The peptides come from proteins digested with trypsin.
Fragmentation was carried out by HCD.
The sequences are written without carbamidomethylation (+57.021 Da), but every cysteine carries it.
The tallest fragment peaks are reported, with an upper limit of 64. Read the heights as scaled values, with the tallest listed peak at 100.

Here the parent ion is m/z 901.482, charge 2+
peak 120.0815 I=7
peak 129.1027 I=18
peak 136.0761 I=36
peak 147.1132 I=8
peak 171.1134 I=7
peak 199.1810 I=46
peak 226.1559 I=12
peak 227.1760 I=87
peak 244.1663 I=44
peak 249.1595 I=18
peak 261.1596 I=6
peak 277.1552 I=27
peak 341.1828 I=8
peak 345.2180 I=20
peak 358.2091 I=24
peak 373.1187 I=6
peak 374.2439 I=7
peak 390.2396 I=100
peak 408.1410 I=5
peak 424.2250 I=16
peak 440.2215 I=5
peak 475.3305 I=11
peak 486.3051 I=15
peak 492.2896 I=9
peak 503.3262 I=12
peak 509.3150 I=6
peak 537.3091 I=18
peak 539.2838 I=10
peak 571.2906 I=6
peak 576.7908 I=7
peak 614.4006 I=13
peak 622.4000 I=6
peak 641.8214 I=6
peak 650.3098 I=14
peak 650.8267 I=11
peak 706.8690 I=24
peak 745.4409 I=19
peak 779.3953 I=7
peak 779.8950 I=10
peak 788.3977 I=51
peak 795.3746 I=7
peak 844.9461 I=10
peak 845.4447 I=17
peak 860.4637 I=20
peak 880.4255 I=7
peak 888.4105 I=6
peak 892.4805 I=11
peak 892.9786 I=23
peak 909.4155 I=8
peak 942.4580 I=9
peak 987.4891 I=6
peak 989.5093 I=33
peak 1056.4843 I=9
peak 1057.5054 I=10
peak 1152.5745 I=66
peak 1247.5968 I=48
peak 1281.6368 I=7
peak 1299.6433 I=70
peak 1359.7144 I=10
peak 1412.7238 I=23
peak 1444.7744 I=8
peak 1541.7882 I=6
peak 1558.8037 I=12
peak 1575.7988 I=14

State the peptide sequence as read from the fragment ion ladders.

The precursor, m/z 901.482 with charge state 2+, has neutral mass 1800.949 Da.

y series, C-terminal end first, starting from the mass of water plus a proton (19.018):
y1 147.1132: +128.0954 = K
y2 244.1663: +97.0531 = P
y3 358.2091: +114.0428 = N
y4 486.3051: +128.0960 = K
y5 614.4006: +128.0955 = K
y6 745.4409: +131.0403 = M
y7 860.4637: +115.0228 = D
y8 989.5093: +129.0456 = E
y9 1152.5745: +163.0652 = Y
y10 1299.6433: +147.0688 = F
y11 1412.7238: +113.0805 = L/I
y12 1575.7988: +163.0750 = Y
From the final y ion to the full peptide (MH+): 226.16 = possibly L/I + L/I

With a proton (1.007) as the starting point, the b ladder from the N-terminus reads:
b2 227.1760: +226.1687 = possibly L/I + L/I
b3 390.2396: +163.0636 = Y
b4 503.3262: +113.0866 = L/I
b? 1558.8037: +1055.4775 = a stretch that the mass alone does not identify
Last b ion to whole peptide (MH+, less water): 225.14 = maybe K + P; order not shown

Partial sequence: <226.1687>YLFYEDMKKNPK. Any L could be I.

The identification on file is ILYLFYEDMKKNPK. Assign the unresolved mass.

IL weighs 226.168, for the gap of 226.1687.
Whole peptide: calculated 1800.948 Da, measured 1800.949.

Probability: 99%
Ion assignments: {"imm(F)": 120.0815, "y(1)-18": 129.1027, "imm(Y)": 136.0761, "y(1)": 147.1132, "a(2)": 199.1810, "y(2)-18": 226.1559, "b(2)": 227.1760, "y(2)": 244.1663, "int LY-28": 249.1595, "int LF": 261.1596, "int LY": 277.1552, "y(3)-17": 341.1828, "y(3)": 358.2091, "b(3)": 390.2396, "int YED": 408.1410, "int YLF": 424.2250, "a(4)": 475.3305, "y(4)": 486.3051, "b(4)": 503.3262, "int LYLF": 537.3091, "y(9)^2+": 576.7908, "y(5)": 614.4006, "y(11)^2+": 706.8690, "y(6)": 745.4409, "y(12)-18^2+": 779.3953, "y(12)-18^2+ iso1": 779.8950, "y(12)^2+": 788.3977, "y(13)^2+": 844.9461, "y(13)^2+ iso1": 845.4447, "y(7)": 860.4637, "parent-18^2+": 892.4805, "parent-17^2+": 892.9786, "y(8)": 989.5093, "y(9)": 1152.5745, "y(10)-18": 1281.6368, "y(10)": 1299.6433, "y(11)": 1412.7238, "b(12)-17": 1541.7882, "b(12)": 1558.8037, "y(12)": 1575.7988}